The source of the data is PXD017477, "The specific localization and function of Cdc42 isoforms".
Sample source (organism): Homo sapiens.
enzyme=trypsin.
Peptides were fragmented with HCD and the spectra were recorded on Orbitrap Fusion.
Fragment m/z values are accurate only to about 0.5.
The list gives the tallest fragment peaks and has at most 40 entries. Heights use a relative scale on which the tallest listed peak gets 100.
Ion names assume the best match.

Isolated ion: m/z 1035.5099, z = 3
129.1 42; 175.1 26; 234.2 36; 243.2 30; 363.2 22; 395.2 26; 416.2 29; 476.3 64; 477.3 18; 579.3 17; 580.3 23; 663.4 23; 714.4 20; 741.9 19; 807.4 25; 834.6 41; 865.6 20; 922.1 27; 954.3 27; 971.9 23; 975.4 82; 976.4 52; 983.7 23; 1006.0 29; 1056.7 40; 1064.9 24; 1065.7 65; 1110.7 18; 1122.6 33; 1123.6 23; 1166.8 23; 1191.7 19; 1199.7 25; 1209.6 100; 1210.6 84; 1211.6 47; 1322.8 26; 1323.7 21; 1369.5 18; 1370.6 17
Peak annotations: 234.2 is y2 +SK | 363.2 is y3 +E | 476.3 is y4 +L | 1122.6 is y11 | 1209.6 is y12 +S | 1322.8 is y13 +I | 1064.9 is y21++ | 416.2 is b4 | 579.3 is b5 +Y | 975.4 is b9 | 1369.5 is b13 | 741.9 is b14++ +I | 129.1 is y1-H2O | 834.6 is b16++ or y8 | 477.3 is y4 isotope | 976.4 is b9 isotope | 1123.6 is y11 isotope | 1210.6 is y12 isotope | 1323.7 is y13 isotope | 1370.6 is b13 isotope
Peptide: TGQEYKPGNPPAEIGQNISSNSSASILESK selected as M+1 (40%) or TGQEYKPGNPPAEIGQN[Deamidated]ISSNSSASILESK (15%) or TGQEYKPGNPPAEIGQNISSN[Deamidated]SSASILESK (10%) or TGQEYKPGNPPAEIGQ[Deamidated]NISSNSSASILESK (10%) or something else (25%)
Measured neutral mass: 3103.508 Da (M+1 peak)